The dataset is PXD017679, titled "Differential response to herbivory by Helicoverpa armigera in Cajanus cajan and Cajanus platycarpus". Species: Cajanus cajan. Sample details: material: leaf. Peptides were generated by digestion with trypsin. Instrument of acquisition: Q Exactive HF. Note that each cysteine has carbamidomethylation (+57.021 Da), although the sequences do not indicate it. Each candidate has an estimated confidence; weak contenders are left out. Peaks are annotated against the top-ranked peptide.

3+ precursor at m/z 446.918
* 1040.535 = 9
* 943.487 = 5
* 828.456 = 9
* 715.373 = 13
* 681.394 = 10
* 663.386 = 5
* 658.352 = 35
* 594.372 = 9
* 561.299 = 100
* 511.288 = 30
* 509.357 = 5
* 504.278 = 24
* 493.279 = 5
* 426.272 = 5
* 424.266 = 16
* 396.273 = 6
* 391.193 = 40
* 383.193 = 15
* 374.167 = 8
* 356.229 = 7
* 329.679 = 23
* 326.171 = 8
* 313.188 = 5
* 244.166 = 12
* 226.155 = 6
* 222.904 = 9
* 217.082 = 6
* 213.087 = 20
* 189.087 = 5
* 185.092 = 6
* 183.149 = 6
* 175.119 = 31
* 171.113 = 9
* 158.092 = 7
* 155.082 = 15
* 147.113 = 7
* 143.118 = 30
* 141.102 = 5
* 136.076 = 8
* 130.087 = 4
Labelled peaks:
141.102  b3-H2O++
143.118  a2+
155.082  internal-GP
158.092  y1-NH3+
171.113  b2+
175.119  y1+
185.092  internal-PD-CO
189.087  internal-SE-CO
213.087  internal-PD
217.082  internal-SE
226.155  internal-KP
326.171  internal-PDL
329.679  y6++
374.167  y3-NH3+
383.193  internal-PDLG
391.193  y3+
493.279  b5-H2O+
504.278  y4+
511.288  b5+
561.299  y5+
658.352  y6+
663.386  b7-H2O+
681.394  b7+
715.373  y7+
828.456  y8+
943.487  y9+
1040.535  y10+
Proposed sequence: AVKPDLGPGISER
Confidence in the match: secure, 99%
Mods: none
Calculated monoisotopic mass: 1337.7303 Da
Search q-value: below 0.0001
Taxon: Cajanus cajan
Precursor neutral mass: 1337.732 Da
Order not shown by the fragments: A1-V2, S11-E12